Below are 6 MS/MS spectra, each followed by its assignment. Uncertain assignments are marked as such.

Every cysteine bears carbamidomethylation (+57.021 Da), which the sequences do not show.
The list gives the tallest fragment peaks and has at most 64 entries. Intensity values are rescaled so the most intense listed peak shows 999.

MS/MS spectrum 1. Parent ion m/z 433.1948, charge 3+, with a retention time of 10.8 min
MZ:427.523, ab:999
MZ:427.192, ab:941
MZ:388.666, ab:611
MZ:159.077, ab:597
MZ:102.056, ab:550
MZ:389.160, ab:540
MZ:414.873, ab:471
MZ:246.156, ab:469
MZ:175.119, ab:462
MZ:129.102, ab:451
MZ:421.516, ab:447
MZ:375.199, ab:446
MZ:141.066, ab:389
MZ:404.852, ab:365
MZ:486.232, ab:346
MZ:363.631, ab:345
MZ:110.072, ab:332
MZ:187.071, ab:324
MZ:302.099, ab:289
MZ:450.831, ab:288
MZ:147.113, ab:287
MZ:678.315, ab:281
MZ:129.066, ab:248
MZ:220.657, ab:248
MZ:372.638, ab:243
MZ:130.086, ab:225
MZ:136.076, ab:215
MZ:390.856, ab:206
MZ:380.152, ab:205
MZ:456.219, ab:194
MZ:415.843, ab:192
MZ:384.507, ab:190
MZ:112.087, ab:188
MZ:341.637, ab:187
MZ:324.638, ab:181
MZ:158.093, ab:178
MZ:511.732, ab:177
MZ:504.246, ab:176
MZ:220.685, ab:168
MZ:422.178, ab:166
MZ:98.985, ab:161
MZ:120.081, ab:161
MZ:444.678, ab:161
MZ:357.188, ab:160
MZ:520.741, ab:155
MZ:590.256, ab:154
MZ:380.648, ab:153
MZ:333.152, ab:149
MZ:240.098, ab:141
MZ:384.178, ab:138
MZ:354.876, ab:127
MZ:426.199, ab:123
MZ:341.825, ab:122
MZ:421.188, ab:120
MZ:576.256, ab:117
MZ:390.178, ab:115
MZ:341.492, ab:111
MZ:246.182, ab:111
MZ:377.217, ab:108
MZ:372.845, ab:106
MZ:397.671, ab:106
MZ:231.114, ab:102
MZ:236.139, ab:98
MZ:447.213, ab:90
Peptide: EQELQKEEAR with a calcium ion in place of two protons (+37.947 Da) (unlocalised) - 90%
Precursor neutral mass: 1296.563 Da
Fragment ions:
m/z 175.119: y1
m/z 246.156: y2
m/z 375.199: y3
m/z 504.246: y4
m/z 520.741: y8 2+
m/z 390.178: y9 3+
m/z 397.671: b6 2+
m/z 158.093: y1-NH3
m/z 357.188: y3-H2O
m/z 486.232: y4-H2O
m/z 511.732: y8-H2O 2+
m/z 576.256: y9-NH3 2+
m/z 240.098: b2-H2O
m/z 388.666: b6-H2O 2+
m/z 389.160: b6-NH3 2+
m/z 102.056: a1
m/z 427.192: precursor-H2O 3+
m/z 427.523: precursor-NH3 3+
m/z 112.087: immonium R-NH3

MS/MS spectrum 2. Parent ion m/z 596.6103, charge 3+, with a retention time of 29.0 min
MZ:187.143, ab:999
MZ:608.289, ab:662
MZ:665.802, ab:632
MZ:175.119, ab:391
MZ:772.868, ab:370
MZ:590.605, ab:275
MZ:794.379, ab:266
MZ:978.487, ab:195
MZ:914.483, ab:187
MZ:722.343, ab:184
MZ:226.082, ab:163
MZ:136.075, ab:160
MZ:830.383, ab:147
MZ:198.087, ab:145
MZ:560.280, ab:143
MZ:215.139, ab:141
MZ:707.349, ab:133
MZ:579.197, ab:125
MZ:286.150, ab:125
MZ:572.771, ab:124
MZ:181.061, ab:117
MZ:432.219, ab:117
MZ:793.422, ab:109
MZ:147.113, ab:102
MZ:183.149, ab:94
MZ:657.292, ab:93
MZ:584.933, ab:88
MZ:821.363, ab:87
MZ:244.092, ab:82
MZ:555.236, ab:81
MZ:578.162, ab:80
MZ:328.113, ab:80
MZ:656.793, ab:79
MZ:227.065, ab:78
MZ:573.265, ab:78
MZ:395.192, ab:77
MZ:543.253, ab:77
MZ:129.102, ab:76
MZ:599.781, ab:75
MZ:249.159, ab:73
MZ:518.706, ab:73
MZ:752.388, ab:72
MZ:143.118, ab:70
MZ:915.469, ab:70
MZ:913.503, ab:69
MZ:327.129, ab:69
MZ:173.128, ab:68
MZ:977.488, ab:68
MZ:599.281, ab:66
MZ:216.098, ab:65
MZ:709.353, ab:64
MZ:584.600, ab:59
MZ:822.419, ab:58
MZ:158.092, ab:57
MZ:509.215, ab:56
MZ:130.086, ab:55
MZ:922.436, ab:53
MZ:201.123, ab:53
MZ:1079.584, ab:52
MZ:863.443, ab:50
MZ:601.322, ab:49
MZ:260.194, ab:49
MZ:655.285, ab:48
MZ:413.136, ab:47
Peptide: unassigned
Precursor neutral mass: 1786.809 Da

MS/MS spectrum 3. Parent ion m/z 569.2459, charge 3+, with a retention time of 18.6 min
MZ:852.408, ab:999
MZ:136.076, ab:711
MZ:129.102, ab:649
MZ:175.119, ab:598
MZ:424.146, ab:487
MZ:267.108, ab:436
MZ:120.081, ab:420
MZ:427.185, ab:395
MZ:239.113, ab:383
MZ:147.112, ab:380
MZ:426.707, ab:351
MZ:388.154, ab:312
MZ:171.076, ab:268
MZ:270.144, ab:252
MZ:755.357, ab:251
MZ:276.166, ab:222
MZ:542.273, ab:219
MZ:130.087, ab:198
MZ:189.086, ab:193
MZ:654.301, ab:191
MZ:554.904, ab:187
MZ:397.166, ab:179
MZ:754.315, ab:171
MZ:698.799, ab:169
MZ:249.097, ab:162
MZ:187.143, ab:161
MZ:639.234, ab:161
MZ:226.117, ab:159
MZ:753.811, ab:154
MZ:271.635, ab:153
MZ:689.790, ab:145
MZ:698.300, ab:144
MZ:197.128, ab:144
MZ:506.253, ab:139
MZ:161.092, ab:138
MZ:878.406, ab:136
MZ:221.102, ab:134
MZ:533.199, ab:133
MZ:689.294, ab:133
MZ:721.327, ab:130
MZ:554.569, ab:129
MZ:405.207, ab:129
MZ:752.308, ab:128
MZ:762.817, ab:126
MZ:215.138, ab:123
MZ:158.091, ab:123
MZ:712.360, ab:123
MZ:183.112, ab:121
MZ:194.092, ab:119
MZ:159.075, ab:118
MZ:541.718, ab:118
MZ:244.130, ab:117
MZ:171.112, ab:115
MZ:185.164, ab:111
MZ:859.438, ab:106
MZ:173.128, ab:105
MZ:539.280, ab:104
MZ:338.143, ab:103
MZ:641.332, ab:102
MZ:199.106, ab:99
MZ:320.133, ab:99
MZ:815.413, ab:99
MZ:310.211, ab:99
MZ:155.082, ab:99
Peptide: HEALENDFAVHETR with a calcium ion in place of two protons (+37.947 Da); the site is not settled - 90%
Precursor neutral mass: 1704.716 Da
Fragment ions:
m/z 175.119: y1
m/z 276.166: y2
m/z 405.207: y3
m/z 542.273: y4
m/z 271.635: y4 2+
m/z 641.332: y5
m/z 712.360: y6
m/z 859.438: y7
m/z 267.108: b2
m/z 338.143: b3
m/z 226.117: b4 2+
m/z 424.146: b7 2+
m/z 533.199: b9 2+
m/z 158.091: y1-NH3
m/z 249.097: b2-H2O
m/z 320.133: b3-H2O
m/z 239.113: a2
m/z 120.081: immonium F

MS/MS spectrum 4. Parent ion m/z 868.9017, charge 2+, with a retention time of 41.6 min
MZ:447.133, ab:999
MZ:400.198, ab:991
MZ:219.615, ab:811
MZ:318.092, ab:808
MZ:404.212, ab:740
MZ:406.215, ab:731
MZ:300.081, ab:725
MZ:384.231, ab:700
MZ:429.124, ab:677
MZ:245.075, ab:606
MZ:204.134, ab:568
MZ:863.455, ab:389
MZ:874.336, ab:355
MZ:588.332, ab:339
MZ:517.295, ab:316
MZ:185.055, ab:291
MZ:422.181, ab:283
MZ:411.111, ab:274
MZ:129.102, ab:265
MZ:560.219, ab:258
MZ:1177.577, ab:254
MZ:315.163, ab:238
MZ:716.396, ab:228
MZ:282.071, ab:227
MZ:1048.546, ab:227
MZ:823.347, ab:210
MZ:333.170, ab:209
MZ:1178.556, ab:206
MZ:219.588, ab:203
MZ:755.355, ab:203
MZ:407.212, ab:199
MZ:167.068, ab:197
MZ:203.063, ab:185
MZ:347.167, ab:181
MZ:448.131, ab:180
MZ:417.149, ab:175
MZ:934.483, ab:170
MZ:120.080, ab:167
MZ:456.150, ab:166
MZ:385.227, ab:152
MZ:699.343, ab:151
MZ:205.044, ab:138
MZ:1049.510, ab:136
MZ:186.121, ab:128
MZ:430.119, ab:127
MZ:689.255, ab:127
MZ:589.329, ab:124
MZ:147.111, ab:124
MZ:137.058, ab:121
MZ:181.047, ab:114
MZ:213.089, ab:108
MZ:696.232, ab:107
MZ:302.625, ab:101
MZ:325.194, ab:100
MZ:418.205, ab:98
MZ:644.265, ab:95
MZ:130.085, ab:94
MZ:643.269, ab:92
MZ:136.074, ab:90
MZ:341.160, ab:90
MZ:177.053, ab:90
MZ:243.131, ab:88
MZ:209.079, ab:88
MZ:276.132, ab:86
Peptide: [+27.9949]-SSDEIENAFQALAEGK - 75% / S[+27.9949]SDEIENAFQALAEGK - 5% / SS[+27.9949]DEIENAFQALAEGK - 5%
Same sequence; the site is what is uncertain.
Precursor neutral mass: 1735.789 Da
Fragment ions, assuming the first:
m/z 147.111: y1
m/z 204.134: y2
m/z 333.170: y3
m/z 404.212: y4
m/z 517.295: y5
m/z 588.332: y6
m/z 716.396: y7
m/z 863.455: y8
m/z 934.483: y9
m/z 1048.546: y10
m/z 1177.577: y11
m/z 203.063: b2
m/z 318.092: b3
m/z 447.133: b4
m/z 560.219: b5
m/z 689.255: b6
m/z 874.336: b8
m/z 129.102: y1-H2O
m/z 130.085: y1-NH3
m/z 186.121: y2-H2O
m/z 315.163: y3-H2O
m/z 185.055: b2-H2O
m/z 300.081: b3-H2O
m/z 429.124: b4-H2O
m/z 243.131: internal EI
m/z 245.075: internal DE
m/z 276.132: internal FQ
m/z 347.167: internal AFQ
m/z 418.205: internal AFQA
m/z 120.080: immonium F

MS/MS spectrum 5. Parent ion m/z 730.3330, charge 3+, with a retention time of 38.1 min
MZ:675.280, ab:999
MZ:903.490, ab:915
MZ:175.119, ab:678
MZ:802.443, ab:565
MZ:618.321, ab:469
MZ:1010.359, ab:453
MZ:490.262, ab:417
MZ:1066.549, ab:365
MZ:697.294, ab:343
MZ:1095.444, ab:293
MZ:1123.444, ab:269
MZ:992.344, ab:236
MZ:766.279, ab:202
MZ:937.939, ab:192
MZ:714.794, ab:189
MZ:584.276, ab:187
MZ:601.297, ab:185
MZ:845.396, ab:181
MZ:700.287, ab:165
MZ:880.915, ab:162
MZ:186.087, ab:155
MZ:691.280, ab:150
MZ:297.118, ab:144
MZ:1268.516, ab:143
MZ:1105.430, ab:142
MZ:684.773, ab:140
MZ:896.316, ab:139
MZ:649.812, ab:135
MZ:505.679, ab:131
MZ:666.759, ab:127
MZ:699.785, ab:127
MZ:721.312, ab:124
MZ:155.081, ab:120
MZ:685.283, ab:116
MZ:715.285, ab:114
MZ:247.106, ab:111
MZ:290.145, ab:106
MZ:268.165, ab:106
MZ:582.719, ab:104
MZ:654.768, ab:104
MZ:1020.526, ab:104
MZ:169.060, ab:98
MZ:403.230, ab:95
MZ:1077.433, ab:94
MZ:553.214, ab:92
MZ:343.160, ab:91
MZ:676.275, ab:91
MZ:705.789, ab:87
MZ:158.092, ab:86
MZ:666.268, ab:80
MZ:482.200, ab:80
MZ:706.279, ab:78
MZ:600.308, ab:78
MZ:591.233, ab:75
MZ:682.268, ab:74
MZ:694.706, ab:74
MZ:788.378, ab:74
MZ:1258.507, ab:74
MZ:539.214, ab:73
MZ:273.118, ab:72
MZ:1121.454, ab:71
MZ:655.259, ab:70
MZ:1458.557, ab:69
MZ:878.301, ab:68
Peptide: EGQNANMENLYTALQSIDR and a sodium ion in place of a proton (+21.982 Da), position not fixed by the fragments - 90%
Precursor neutral mass: 2187.977 Da
Fragment ions:
m/z 175.119: y1
m/z 290.145: y2
m/z 403.230: y3
m/z 490.262: y4
m/z 618.321: y5
m/z 802.443: y7
m/z 903.490: y8
m/z 1066.549: y9
m/z 788.378: y13 2+
m/z 845.396: y14 2+
m/z 880.915: y15 2+
m/z 937.939: y16 2+
m/z 896.316: b8
m/z 1010.359: b9
m/z 1123.444: b10
m/z 158.092: y1-NH3
m/z 273.118: y2-NH3
m/z 600.308: y5-H2O
m/z 601.297: y5-NH3
m/z 169.060: b2-H2O
m/z 297.118: b3-H2O
m/z 482.200: b5-H2O
m/z 878.301: b8-H2O
m/z 992.344: b9-H2O
m/z 1105.430: b10-H2O
m/z 1095.444: a10
m/z 186.087: internal GQ

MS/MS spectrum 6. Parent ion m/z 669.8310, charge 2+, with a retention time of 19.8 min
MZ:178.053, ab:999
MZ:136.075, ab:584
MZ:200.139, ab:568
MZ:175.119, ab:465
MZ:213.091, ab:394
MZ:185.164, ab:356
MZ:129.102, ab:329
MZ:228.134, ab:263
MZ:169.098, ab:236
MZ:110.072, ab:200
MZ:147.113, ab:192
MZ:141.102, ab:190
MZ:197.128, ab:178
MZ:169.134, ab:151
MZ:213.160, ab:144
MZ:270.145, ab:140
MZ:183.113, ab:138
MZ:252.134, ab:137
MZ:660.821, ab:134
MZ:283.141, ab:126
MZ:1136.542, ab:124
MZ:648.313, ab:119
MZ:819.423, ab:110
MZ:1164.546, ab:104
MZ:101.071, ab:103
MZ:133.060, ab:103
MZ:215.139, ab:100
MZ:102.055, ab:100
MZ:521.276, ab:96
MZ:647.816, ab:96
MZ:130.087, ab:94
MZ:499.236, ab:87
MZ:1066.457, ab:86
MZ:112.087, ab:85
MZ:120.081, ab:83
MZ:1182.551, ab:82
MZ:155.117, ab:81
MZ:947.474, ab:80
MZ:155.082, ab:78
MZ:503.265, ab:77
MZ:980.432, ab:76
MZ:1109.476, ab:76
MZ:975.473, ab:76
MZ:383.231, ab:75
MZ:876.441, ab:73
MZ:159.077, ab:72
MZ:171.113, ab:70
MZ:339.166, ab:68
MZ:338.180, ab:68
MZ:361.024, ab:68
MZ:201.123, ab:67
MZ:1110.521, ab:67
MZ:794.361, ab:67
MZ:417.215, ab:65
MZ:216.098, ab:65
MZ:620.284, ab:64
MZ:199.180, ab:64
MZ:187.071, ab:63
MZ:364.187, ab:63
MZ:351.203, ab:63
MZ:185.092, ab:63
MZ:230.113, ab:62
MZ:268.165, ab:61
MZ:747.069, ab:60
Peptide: VLETAEEIQER plus a sodium ion in place of a proton (+21.982 Da), site not determined - 25% / anything else - 75%
Precursor neutral mass: 1337.647 Da
Fragment ions:
m/z 175.119: y1
m/z 975.473: y8
m/z 620.284: y10 2+
m/z 213.160: b2
m/z 364.187: b3
m/z 794.361: b7
m/z 1164.546: b10
m/z 1109.476: y9-NH3
m/z 185.164: a2
m/z 1136.542: a10
m/z 660.821: precursor-H2O 2+
m/z 101.071: immonium Q
m/z 102.055: immonium E
m/z 112.087: immonium R-NH3

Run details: Proteins were digested with trypsin. Fragment spectra were generated by HCD and measured on Q Exactive HF.